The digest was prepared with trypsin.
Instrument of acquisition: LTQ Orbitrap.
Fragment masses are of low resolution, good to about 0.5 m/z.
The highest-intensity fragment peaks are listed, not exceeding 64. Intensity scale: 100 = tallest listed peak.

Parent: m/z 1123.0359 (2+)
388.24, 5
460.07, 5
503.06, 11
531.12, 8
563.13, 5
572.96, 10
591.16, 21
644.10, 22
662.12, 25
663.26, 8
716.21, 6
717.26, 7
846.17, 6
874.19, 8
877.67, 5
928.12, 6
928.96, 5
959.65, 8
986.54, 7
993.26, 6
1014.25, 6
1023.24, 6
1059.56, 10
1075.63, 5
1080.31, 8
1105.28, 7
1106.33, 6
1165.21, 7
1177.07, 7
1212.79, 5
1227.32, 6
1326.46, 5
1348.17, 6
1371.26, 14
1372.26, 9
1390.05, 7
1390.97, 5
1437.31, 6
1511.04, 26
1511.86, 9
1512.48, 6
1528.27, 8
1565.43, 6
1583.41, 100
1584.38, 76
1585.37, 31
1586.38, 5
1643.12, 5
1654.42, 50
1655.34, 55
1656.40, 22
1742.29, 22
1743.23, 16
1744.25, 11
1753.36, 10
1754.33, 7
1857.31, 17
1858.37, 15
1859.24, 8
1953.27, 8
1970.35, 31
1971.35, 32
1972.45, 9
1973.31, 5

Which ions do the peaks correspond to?
1583.41 [y14], 1584.38 [y14 13C], 1655.34 [y15 13C], 1654.42 [y15], 662.12 [b7], 644.10 [b7-H2O], 591.16 [b6], 1371.26 [y12], 503.06 [y4], 1753.36 [y16], 572.96 [b6-H2O], 1372.26 [y12 13C], 874.19 [b9], 663.26 [b7 13C], 1080.31 [y9], 1165.21 [b12], 717.26 [y6], 1754.33 [y16 13C], 1227.32 [y10], 993.26 [y8], 1565.43 [y14-H2O], 563.13 [a6], 388.24 [y3]

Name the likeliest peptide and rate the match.
LSGAYVAPDGSFSFEDVDIKQ
Certainty: firm, 99%

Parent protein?
Glutathione-binding protein GsiB (gsiB_2, A0ABM9IR64, Ralstonia pickettii), residues 501 to 521; number of other genes with the same peptide: 1.